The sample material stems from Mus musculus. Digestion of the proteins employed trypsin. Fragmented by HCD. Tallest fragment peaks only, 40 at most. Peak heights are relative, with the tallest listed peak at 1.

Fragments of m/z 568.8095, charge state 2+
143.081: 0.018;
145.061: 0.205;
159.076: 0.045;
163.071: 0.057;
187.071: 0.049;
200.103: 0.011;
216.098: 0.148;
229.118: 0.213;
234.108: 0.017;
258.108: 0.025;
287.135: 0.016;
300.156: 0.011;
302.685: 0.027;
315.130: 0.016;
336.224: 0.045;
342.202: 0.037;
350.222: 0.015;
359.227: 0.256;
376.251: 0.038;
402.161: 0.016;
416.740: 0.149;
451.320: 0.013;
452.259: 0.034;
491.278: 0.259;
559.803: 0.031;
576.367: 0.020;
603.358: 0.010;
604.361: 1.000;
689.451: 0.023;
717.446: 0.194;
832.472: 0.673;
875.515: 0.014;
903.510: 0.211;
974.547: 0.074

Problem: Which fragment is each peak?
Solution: {"163.071": "y2", "234.108": "y3", "376.251": "b1", "491.278": "b2", "604.361": "b3", "717.446": "b4", "832.472": "b5", "903.510": "b6", "974.547": "b7", "145.061": "y2-H2O", "216.098": "y3-H2O", "287.135": "y4-H2O", "402.161": "y5-H2O", "576.367": "a3", "689.451": "a4", "875.515": "a6", "559.803": "precursor-H2O++", "143.081": "internal-AA", "159.076": "internal-DA-CO", "187.071": "internal-DA", "200.103": "internal-AAG", "229.118": "internal-DL", "258.108": "internal-DAA", "300.156": "internal-IDA", "315.130": "internal-DAAG", "342.202": "internal-DLI"}

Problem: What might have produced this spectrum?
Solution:
1) (tmtpro)-ADLIDAAGS | secure

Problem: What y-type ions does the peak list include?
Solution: y2 and y3.

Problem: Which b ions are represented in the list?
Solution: b1, b2, b3, b4, b5, b6 and b7.